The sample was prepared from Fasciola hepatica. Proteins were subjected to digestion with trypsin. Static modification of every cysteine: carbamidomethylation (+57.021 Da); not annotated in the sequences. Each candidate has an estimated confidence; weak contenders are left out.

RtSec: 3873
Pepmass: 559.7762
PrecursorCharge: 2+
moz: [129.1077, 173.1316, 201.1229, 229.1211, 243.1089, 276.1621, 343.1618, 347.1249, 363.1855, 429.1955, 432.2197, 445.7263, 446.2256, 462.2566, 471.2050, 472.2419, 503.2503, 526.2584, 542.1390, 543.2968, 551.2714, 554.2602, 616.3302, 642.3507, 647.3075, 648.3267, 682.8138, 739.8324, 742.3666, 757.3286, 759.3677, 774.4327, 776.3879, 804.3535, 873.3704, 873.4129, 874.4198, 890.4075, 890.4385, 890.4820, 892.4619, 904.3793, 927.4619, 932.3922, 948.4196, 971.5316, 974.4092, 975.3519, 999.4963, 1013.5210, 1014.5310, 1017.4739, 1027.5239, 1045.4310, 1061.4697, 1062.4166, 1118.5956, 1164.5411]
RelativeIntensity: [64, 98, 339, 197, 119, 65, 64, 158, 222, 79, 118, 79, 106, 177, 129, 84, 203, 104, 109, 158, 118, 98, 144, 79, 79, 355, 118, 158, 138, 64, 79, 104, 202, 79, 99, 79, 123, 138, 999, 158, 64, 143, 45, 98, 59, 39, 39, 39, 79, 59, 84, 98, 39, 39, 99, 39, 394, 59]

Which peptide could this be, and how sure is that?
- DINQWVSEK (99%)

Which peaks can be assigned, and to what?
mz,ion
201.1229,a2
229.1211,b2
343.1618,b3
363.1855,y3
445.7263,y7²⁺
462.2566,y4
551.2714,prec-NH3²⁺
648.3267,y5
759.3677,y6-NH3
776.3879,y6
873.4129,y7-NH3
890.4385,y7

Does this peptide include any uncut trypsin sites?
None present.

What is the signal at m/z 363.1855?
m/z 363.1855 is identified as y3, representing the last 3 residues (SEK), charge 1+.

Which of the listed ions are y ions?
y3, y4, y5, y6 and y7.

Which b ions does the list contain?
b2 and b3.